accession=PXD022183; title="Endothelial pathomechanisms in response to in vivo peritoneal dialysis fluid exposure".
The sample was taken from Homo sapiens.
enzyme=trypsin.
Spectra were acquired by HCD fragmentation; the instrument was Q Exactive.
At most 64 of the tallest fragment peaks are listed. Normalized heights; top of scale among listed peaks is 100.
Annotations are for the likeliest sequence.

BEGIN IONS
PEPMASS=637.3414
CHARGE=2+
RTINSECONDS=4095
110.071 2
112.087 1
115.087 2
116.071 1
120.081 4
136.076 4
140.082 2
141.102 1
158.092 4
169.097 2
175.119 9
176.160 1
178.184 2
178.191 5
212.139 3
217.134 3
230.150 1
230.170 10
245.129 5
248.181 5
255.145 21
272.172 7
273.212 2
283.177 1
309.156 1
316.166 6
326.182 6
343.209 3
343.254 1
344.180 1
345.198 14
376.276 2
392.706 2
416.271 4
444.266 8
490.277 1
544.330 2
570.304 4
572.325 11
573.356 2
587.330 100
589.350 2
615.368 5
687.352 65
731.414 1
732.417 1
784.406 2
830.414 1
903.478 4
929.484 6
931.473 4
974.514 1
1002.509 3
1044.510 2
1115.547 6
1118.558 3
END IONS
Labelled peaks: 112.087 (R-NH3 immonium), 120.081 (F immonium), 141.102 (int AP-CO), 158.092 (y1-NH3+), 169.097 (int AP), 175.119 (y1+), 217.134 (int PF-CO), 230.170 (whole tag), 245.129 (int PF), 255.145 (y2-NH3+), 272.172 (y2+), 316.166 (int PFA), 326.182 (y3-NH3+), 343.209 (y3+), 345.198 (b1+), 416.271 (a2+), 444.266 (b2+), 490.277 (y4+), 544.330 (a3+), 570.304 (y5-NH3+), 572.325 (b3+), 587.330 (y5+), 687.352 (b4+), 784.406 (b5+), 830.414 (y7+), 903.478 (a6+), 929.484 (y8+), 931.473 (b6+), 974.514 (a7+), 1002.509 (b7+)
Call: [TMT6plex]-DVQDPFAPR (99%)
Modifications: a TMT 6/10/11-plex tag on the N-terminus
Molecular formula: C54[13C]4H89N14[15N]O17
Measured neutral mass: 1272.668 Da
Order not shown by the fragments: none